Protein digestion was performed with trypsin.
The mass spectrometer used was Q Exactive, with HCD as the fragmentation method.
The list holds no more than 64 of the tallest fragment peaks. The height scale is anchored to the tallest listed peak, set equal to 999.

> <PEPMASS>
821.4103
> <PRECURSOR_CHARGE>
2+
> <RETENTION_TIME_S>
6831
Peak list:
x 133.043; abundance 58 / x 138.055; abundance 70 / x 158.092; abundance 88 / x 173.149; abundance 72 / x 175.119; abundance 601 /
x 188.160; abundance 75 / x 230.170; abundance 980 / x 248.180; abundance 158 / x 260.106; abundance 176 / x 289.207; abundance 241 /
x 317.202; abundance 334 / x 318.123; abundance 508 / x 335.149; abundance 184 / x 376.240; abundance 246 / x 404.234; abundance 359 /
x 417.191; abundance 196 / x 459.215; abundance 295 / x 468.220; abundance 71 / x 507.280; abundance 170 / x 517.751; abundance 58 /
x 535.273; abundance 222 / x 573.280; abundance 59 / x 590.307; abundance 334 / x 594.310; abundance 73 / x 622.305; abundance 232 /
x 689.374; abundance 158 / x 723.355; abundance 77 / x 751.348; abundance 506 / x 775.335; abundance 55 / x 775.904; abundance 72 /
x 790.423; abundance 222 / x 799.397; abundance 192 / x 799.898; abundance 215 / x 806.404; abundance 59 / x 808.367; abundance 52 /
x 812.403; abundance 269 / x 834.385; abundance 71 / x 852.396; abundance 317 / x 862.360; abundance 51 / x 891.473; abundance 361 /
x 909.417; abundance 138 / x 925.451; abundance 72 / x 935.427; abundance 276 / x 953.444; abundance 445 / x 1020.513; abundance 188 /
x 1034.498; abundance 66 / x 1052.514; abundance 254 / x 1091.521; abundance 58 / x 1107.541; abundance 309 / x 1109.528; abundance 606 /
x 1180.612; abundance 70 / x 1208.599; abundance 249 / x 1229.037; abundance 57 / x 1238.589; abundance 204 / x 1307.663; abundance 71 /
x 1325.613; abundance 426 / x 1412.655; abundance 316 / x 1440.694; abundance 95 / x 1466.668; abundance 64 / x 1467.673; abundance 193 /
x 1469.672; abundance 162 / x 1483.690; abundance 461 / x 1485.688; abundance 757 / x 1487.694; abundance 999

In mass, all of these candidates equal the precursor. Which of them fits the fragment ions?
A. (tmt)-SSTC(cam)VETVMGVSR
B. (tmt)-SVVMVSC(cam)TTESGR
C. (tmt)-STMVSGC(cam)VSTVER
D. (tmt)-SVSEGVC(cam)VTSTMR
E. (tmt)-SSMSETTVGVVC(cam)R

Answer: E

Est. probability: 0.99
Peak labels: intact tag = 230.17, b9 = 1109.53, y1 = 175.12, y2-NH3 = 318.12, b5 = 751.35, b7 = 953.44, y12 = 1325.61, y8 = 891.47, b2 = 404.23, b1 = 317.20, y5 = 590.31, b6 = 852.40, y10 = 1107.54, b7-H2O = 935.43, precursor-H2O++ = 812.40, b8 = 1052.51, b10 = 1208.60, a2 = 376.24, a1 = 289.21, b4 = 622.31, b3 = 535.27, y7 = 790.42, y11 = 1238.59, y3-NH3 = 417.19, y9 = 1020.51, y2 = 335.15, int(VC(cam)) = 260.11, a3 = 507.28, y6 = 689.37, y1-NH3 = 158.09, a5 = 723.36, a4 = 594.31, a7 = 925.45, b6-H2O = 834.39, b11 = 1307.66, a10 = 1180.61, b8-H2O = 1034.50, y5-NH3 = 573.28, imm(C(cam)) = 133.04, b9-H2O = 1091.52